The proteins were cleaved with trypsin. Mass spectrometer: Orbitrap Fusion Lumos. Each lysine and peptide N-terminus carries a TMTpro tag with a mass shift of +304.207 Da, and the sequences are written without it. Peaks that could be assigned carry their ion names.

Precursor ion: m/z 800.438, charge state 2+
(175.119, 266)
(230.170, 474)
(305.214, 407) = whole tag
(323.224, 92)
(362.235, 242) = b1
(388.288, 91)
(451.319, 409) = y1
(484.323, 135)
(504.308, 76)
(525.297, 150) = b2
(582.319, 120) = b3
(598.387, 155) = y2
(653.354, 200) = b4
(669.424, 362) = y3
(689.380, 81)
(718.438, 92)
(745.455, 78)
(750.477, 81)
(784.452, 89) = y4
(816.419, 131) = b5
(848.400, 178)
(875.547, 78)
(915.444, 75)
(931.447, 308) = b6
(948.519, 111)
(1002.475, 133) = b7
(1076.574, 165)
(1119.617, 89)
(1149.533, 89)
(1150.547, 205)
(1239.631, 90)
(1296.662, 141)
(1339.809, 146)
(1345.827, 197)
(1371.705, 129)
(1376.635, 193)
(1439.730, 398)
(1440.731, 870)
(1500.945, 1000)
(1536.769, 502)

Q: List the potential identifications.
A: GYGAYDAFK - confident

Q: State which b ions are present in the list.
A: b1, b2, b3, b4, b5, b6 and b7.

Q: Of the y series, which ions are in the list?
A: y1, y2, y3 and y4.